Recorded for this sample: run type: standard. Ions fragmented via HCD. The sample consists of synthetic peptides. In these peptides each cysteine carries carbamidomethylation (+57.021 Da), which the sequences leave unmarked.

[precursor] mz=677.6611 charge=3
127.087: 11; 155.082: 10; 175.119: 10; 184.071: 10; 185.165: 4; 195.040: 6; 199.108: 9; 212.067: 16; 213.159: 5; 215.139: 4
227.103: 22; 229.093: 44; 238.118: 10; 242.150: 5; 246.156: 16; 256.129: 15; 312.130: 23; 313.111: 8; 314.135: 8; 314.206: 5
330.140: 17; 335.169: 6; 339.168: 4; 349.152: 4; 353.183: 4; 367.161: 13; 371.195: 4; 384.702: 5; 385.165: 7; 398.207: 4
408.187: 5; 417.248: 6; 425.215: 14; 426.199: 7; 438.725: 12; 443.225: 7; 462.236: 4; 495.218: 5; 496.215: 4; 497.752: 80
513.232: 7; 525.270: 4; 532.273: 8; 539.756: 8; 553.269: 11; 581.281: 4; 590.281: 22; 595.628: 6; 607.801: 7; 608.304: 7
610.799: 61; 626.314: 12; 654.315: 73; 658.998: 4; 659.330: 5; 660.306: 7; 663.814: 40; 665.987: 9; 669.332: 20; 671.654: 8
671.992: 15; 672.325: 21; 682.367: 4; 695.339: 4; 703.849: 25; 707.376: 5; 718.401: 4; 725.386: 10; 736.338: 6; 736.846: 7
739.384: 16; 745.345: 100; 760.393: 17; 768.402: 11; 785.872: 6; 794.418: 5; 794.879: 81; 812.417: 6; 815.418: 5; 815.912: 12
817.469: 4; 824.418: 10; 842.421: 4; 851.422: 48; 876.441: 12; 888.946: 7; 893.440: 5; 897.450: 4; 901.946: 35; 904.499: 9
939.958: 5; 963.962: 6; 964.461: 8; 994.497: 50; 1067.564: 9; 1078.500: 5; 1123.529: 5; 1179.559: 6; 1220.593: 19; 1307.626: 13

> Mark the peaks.
- 175.12: y1
- 246.16: y2
- 682.37: y6
- 739.38: y7
- 876.44: y8
- 438.73: y8++
- 1078.50: y10
- 539.76: y10++
- 1179.56: y11
- 590.28: y11++
- 663.81: y12++
- 745.35: y13++
- 794.88: y14++
- 851.42: y15++
- 901.95: y16++
- 229.09: b2
- 330.14: b3
- 443.23: b4
- 736.34: y13-H2O++
- 785.87: y14-H2O++
- 842.42: y15-H2O++
- 893.44: y16-NH3++
- 212.07: b2-NH3
- 312.13: b3-H2O
- 313.11: b3-NH3
- 425.22: b4-H2O
- 426.20: b4-NH3
- 525.27: b5-NH3
- 671.65: p-H2O+++
- 671.99: p-NH3+++
- 185.17: LV-CO internal
- 213.16: LV internal
- 215.14: TL internal
- 314.21: TLV internal
- 672.33: p-NH3+++ iso1
- 736.85: y13-H2O++ iso1

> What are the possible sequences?
NNTLVYFTSDHGGHLEAR
Posterior probability: 0.99
Runners-up: none in contention
Probable second peptide in the scan: GPTEQLVSPEPEVHDIER, 3+, precursor 678.00. Ions: b2 155.08, b3 256.13, y3 417.25, b5 513.23, y4 532.27, b6 626.31, y5 669.33, b7 725.39, y6 768.40, b8 812.42, y8 994.50, y10 1220.59, y11 1307.63